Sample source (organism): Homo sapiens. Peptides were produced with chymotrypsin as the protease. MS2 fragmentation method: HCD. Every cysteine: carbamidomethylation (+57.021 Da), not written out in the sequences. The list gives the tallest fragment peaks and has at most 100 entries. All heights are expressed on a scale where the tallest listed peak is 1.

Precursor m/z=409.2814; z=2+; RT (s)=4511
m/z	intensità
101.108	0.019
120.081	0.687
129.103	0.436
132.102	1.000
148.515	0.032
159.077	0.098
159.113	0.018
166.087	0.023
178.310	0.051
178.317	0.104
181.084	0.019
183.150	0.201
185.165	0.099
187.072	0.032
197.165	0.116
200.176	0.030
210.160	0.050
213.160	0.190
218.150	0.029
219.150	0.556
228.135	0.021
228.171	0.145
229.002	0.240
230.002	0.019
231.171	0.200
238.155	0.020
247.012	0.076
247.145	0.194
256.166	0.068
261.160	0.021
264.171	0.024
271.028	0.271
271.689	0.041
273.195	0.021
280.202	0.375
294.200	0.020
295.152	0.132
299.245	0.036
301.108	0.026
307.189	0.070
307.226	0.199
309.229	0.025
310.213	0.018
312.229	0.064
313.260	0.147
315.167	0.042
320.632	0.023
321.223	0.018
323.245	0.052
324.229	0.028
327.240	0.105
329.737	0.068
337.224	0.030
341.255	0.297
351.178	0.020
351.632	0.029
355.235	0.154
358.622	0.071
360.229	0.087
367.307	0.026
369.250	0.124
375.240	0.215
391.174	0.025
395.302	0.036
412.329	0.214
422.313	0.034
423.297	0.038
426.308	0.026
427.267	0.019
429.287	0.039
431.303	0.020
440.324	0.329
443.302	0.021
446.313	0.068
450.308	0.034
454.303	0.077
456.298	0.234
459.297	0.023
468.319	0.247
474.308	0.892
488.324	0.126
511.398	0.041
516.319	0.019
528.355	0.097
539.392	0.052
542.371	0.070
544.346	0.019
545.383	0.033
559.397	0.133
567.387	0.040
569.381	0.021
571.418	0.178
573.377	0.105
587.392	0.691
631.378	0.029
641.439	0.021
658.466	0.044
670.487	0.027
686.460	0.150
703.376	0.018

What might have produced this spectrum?
FVKVIVL, secure, 99%

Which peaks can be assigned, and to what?
101.108 imm(K)
120.081 imm(F)
132.102 y1
200.176 VK-CO internal
213.160 y2-H2O
219.150 a2
228.171 VK internal
231.171 y2
247.145 b2
294.200 b5^2+
312.229 VIV internal
327.240 VKV internal
341.255 KVI internal
375.240 b3
440.324 VKVI internal
446.313 a4
456.298 b4-H2O
474.308 b4
559.397 a5
569.381 b5-H2O
571.418 y5
587.392 b5
658.466 a6
670.487 y6
686.460 b6

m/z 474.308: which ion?
m/z 474.308 is identified as b4, representing the first 4 residues (FVKV), charge 1+.

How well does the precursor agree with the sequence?
A theoretical m/z of 409.2809 puts the error at +1.1 ppm.

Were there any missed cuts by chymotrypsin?
Missed cleavage count: 1; located after F1.